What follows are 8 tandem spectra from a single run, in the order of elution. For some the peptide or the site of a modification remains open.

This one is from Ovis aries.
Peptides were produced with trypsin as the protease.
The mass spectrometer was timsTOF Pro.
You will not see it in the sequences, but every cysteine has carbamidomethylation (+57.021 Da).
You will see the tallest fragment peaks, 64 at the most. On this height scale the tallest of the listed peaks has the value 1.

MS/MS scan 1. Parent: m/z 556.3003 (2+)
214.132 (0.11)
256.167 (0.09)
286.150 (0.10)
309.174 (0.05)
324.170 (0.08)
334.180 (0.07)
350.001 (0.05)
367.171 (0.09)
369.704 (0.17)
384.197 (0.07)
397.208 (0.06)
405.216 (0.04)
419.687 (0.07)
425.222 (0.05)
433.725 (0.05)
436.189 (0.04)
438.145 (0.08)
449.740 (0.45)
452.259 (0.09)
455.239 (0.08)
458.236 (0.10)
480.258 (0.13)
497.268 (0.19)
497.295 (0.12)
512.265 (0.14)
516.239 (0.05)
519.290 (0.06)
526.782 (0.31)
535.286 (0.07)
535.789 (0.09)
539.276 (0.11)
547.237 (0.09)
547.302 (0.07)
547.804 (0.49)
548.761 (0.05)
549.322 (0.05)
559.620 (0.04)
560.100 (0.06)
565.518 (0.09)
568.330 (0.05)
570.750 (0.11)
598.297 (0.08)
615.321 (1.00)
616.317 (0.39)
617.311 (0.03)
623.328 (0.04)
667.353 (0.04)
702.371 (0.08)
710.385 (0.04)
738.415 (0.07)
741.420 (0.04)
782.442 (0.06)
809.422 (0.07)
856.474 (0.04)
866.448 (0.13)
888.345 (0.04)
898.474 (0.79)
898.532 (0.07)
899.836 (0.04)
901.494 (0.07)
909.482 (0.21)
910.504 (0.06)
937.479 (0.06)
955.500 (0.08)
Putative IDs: unknown

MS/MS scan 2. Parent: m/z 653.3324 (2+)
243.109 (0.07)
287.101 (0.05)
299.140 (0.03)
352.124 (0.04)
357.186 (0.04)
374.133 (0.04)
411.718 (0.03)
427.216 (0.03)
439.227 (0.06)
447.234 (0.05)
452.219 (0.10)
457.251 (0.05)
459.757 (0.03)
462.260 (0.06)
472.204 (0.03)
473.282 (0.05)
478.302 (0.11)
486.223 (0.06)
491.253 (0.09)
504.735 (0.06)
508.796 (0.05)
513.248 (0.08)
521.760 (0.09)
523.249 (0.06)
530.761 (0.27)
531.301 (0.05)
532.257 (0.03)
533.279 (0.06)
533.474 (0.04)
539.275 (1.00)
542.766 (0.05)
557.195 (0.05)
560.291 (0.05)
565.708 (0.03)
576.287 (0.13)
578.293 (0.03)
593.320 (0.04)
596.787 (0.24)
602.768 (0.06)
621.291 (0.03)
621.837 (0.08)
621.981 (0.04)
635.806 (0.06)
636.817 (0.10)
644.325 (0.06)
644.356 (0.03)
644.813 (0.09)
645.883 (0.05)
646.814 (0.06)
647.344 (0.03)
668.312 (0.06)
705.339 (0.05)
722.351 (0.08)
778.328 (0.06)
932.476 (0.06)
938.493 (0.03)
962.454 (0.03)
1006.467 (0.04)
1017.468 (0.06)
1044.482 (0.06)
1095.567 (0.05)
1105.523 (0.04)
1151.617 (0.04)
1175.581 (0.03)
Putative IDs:
1. LDQQVEDFRR (probable)
Peak annotations: 593.32 is y4 | 722.35 is y5 | 539.28 is y8++ | 596.79 is y9++ | 576.29 is y4-NH3 | 705.34 is y5-NH3 | 932.48 is y7-NH3 | 530.76 is y8-NH3++ | 644.33 is precursor-H2O++ | 644.81 is precursor-NH3++ | 472.20 is internal-QVED

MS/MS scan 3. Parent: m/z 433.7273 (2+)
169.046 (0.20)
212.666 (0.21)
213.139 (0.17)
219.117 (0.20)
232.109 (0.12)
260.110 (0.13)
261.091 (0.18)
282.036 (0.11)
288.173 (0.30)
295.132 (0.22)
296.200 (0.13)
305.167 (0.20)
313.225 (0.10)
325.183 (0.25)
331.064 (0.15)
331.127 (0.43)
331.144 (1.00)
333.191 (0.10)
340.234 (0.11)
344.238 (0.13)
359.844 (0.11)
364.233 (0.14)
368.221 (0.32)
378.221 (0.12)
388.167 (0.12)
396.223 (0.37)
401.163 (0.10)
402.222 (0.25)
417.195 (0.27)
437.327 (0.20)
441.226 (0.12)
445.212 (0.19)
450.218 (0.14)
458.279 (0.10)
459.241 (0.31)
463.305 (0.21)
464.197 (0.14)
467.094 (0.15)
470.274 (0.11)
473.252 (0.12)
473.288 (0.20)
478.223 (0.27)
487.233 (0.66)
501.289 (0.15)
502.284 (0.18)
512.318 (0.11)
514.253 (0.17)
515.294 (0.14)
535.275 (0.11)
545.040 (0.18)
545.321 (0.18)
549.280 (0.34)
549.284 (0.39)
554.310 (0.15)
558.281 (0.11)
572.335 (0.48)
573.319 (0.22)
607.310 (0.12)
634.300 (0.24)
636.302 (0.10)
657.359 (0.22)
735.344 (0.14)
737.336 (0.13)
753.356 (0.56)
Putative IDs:
1. IKCVAFE (probable)
Peak annotations: 295.13 is y2 | 753.36 is y6 | 402.22 is b3 | 501.29 is b4 | 735.34 is y6-H2O | 554.31 is b5-H2O | 473.29 is a4

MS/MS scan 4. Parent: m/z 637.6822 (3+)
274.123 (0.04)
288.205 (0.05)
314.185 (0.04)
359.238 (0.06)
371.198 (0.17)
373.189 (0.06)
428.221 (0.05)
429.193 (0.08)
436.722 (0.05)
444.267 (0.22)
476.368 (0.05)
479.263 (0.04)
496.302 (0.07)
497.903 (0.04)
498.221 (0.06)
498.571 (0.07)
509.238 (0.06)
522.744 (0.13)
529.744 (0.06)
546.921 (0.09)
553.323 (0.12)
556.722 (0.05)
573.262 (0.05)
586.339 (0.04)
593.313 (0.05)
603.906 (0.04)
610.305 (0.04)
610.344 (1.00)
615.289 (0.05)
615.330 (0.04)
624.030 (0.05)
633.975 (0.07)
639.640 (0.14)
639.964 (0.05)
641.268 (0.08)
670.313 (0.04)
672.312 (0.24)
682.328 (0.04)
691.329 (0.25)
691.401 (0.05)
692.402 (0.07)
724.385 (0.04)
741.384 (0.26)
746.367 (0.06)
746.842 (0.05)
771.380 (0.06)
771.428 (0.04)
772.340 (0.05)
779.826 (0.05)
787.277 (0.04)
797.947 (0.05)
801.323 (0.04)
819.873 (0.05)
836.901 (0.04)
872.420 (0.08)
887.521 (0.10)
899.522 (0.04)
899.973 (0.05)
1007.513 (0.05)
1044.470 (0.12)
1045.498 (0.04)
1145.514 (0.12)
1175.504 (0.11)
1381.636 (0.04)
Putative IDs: no peptide assigned

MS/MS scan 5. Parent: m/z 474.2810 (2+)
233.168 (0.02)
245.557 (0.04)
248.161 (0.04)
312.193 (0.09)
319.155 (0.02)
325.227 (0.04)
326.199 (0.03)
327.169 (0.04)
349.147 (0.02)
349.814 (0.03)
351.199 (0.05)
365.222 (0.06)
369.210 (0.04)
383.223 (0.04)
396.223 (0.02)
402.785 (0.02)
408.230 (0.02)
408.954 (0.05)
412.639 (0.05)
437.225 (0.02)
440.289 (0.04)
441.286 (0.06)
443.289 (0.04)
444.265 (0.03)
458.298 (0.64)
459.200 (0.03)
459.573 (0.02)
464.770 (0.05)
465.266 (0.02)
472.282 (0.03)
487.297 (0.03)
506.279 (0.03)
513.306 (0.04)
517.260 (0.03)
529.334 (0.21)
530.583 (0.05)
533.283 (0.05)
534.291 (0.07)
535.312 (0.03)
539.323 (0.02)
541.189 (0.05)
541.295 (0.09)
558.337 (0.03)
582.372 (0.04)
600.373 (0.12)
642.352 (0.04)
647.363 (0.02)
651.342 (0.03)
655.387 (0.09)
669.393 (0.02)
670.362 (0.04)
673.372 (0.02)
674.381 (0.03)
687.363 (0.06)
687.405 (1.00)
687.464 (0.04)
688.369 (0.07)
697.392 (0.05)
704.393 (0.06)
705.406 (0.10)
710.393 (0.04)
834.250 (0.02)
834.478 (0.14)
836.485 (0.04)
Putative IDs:
1. IFSAAPLTK (secure)
Peak annotations: 248.16 is y2 | 458.30 is y4 | 529.33 is y5 | 600.37 is y6 | 687.41 is y7 | 834.48 is y8 | 440.29 is y4-H2O | 669.39 is y7-H2O | 233.17 is a2 | 312.19 is internal-PLT | 327.17 is internal-SAAP

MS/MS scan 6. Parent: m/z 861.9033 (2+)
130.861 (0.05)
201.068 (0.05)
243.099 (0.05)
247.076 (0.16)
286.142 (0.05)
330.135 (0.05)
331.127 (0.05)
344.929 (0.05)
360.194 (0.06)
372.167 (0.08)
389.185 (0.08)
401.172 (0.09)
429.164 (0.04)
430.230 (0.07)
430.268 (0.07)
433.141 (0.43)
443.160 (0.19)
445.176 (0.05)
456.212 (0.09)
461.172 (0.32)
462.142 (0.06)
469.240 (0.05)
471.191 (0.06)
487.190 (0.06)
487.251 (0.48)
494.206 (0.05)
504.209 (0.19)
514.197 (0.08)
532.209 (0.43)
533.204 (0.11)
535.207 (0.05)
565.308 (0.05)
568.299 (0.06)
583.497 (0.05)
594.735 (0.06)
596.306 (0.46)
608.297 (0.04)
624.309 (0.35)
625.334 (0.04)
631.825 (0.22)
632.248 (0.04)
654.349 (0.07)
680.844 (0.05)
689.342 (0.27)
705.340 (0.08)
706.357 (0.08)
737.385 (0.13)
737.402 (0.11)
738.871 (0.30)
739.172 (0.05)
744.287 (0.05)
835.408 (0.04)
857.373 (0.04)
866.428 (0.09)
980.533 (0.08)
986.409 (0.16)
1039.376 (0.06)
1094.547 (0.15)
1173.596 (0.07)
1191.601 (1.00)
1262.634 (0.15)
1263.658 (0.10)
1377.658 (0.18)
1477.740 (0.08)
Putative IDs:
1. MDVDAPDIEIHGPEGK (secure)
Peak annotations: 430.23 is y4 | 487.25 is y5 | 624.31 is y6 | 737.40 is y7 | 866.43 is y8 | 1094.55 is y10 | 1191.60 is y11 | 596.31 is y11++ | 1262.63 is y12 | 631.83 is y12++ | 1377.66 is y13 | 689.34 is y13++ | 738.87 is y14++ | 247.08 is b2 | 461.17 is b4 | 532.21 is b5 | 744.29 is b7 | 857.37 is b8 | 986.41 is b9 | 469.24 is y5-H2O | 1173.60 is y11-H2O | 443.16 is b4-H2O | 514.20 is b5-H2O | 504.21 is a5 | 286.14 is internal-VDA | 568.30 is internal-PDIEI

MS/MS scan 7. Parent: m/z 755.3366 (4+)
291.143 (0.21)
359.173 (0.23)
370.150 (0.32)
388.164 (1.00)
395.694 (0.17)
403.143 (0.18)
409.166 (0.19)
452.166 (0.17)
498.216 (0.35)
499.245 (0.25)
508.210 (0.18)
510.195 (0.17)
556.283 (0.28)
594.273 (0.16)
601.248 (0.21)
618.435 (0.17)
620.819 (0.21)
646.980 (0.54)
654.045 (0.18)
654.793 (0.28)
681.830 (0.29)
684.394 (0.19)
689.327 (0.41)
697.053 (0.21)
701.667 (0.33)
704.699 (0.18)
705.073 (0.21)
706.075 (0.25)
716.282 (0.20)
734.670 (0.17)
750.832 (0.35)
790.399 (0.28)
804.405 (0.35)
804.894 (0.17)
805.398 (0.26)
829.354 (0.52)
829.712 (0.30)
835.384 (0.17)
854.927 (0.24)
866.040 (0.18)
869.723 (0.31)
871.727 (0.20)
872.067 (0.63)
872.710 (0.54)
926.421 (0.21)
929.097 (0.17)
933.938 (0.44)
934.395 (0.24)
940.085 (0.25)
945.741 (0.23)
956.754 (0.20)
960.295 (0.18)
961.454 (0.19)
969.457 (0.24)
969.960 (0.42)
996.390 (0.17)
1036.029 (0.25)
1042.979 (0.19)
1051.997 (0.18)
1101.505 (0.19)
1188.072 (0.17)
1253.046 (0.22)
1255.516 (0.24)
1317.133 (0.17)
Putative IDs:
1. NSWQEGDTYACVVMHEALHNHYTQK (probable)
Peak annotations: 790.40 is y6 | 395.69 is y6++ | 556.28 is y9++ | 620.82 is y10++ | 689.33 is y11++ | 804.41 is y13++ | 933.94 is y15++ | 969.46 is y16++ | 1101.51 is y18++ | 734.67 is y18+++ | 388.16 is b3 | 370.15 is b3-H2O | 498.22 is b4-H2O | 750.83 is precursor-H2O++++ | 359.17 is internal-CVV | 403.14 is internal-EGDT | 969.96 is y16++ iso1

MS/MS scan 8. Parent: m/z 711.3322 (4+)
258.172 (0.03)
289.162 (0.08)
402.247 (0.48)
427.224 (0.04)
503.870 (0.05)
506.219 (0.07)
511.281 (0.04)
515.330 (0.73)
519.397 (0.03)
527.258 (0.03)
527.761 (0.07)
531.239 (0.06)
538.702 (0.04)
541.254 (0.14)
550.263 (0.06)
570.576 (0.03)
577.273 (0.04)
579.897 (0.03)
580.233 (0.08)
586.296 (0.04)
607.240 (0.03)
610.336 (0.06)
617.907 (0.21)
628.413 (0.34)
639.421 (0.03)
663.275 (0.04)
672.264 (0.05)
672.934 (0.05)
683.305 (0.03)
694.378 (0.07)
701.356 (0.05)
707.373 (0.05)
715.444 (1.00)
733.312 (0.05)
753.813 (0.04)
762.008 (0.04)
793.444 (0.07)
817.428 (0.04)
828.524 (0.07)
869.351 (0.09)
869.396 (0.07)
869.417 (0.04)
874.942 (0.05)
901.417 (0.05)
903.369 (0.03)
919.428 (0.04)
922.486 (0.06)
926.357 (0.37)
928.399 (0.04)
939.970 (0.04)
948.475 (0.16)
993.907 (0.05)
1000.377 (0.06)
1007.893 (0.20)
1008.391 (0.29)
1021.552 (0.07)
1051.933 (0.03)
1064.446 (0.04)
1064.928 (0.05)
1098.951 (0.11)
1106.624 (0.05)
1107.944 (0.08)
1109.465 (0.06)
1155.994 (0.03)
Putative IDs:
1. CCAKPESERMPCTEDYLSLILNR (probable)
Peak annotations: 289.16 is y2 | 402.25 is y3 | 515.33 is y4 | 258.17 is y4++ | 628.41 is y5 | 715.44 is y6 | 828.52 is y7 | 1106.62 is y9 | 753.81 is b12++ | 926.36 is b15++ | 617.91 is b15+++ | 1007.89 is b16++ | 672.26 is b16+++ | 1064.45 is b17++ | 1107.94 is b18++ | 1098.95 is b18-H2O++ | 1155.99 is b19-NH3++ | 1008.39 is b16++ iso1